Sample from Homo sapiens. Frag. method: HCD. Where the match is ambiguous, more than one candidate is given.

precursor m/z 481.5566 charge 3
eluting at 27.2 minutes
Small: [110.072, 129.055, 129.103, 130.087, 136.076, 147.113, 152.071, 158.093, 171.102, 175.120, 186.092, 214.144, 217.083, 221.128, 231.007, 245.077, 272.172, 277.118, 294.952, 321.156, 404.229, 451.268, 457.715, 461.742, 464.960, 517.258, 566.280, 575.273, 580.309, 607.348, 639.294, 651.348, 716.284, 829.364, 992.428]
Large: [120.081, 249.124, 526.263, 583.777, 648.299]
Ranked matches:
1) FEDEDRAELYR, 99%
Modified residues: none; Calculated mass: 1441.6474 Da; Intensity explained: 86%; Backbone bonds with an ion: 9 of 10; Protein: Tetratricopeptide repeat protein 4 (TTC4, O95801); Protein positions: 329-339
Assignments: 120.081 immonium F, 136.076 immonium Y, 158.093 y1-NH3, 175.120 y1, 217.083 internal ED-CO, 245.077 internal ED, 249.124 a2, 277.118 b2, 321.156 y2-NH3, 404.229 y6^2, 451.268 y3, 461.742 y7^2, 517.258 y8-H2O^2, 526.263 y8^2, 580.309 y4, 583.777 y9^2, 639.294 y10-H2O^2, 648.299 y10^2, 651.348 y5